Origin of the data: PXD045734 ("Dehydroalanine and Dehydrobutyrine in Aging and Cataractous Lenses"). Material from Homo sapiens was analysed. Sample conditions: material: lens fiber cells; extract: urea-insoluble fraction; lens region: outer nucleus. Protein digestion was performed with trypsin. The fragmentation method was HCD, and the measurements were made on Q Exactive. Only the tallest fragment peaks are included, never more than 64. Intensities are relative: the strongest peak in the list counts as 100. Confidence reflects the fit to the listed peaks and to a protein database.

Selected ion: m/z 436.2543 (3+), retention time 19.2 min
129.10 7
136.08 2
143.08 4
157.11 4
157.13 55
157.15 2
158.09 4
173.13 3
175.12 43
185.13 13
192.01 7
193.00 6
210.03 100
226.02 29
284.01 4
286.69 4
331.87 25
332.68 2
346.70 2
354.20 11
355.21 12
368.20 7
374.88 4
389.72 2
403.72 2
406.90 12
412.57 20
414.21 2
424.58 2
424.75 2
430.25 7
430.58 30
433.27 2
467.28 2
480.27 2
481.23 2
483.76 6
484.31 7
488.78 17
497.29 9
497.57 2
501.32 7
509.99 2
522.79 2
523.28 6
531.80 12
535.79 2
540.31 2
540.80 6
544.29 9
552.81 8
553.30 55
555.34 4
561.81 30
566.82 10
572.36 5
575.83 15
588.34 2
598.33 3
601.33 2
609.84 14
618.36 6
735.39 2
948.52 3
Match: ALEQRHAGLRR
Estimated confidence: very high
Chemical formula: C54H95N23O15 | Precursor mass error: +2.5 ppm | Explained intensity: 60% | From protein: Filensin (BFSP1, Q12934) | Protein positions: 60-70 | Neutral mass: 1305.741 Da
Peak labels: y9-NH3(2+) = 553.30; a2 = 157.13; y1 = 175.12; p-NH3(3+) = 430.58; y9(2+) = 561.81; y8(3+) = 331.87; y10(3+) = 412.57; y8-NH3(2+) = 488.78; y10-NH3(2+) = 609.84; b2 = 185.13; y6(2+) = 355.21; b10(2+) = 566.82; y8(2+) = 497.29; y9-H2O(2+) = 552.81; p-H2O(3+) = 430.25; y4 = 501.32; b6(2+) = 368.20; y10(2+) = 618.36; y5 = 572.36; y9(3+) = 374.88; y1-NH3 = 158.09; y5(2+) = 286.69; y1-H2O = 157.11; y5-NH3 = 555.34; b5 = 598.33; int. EQR = 414.21; y7(2+) = 433.27; b7(2+) = 403.72; y6-NH3(2+) = 346.70; b6 = 735.39; y7-NH3(2+) = 424.75